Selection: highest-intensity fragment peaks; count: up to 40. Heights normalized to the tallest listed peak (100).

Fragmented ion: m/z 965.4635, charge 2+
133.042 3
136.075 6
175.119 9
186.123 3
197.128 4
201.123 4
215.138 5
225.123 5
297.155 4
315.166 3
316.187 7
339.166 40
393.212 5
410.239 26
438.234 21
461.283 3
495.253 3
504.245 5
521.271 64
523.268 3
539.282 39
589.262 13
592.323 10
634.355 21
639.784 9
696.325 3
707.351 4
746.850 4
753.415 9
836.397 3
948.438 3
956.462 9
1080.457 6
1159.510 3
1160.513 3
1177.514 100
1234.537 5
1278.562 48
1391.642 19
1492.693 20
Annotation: 175.119 [y1], 186.123 [internal GK], 197.128 [a2], 201.123 [internal VT], 215.138 [internal TL], 225.123 [b2], 297.155 [internal NVT-H2O], 315.166 [internal NVT], 316.187 [internal TLT], 339.166 [b3], 410.239 [a4], 438.234 [b4], 461.283 [y4], 521.271 [b5-H2O], 539.282 [b5], 589.262 [y10²⁺], 592.323 [y5], 634.355 [b6-H2O], 639.784 [y11²⁺], 696.325 [y12²⁺], 707.351 [y6], 746.850 [y13²⁺], 753.415 [b7], 836.397 [y7], 956.462 [p-H2O²⁺], 1080.457 [y9], 1159.510 [y10-H2O], 1160.513 [y10-H2O M+1], 1177.514 [y10], 1278.562 [y11], 1391.642 [y12], 1492.693 [y13]
Best match: [Gln->pyro-Glu]-QLNVTLTPDEEDMTGKR, 0.99
Modified residues: cyclisation to pyroglutamate on the N-terminus
Molecular formula: C80H132N22O31S
Theoretical neutral mass: 1928.9150 Da
Mass error: -1.3 ppm
Matched intensity: 94%
Backbone bonds with an ion: 12 of 16
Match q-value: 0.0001
Taxon: Giardia intestinalis

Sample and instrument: The sample under study is from Giardia lamblia ATCC 50803. Sample conditions: material: trophozoite cells; medium: TYI-S-33; strain: WB-C6; genotype: parental, metronidazole sensitive. The digesting enzyme was trypsin. Tandem mass spectra were obtained on Q Exactive Plus by means of HCD fragmentation.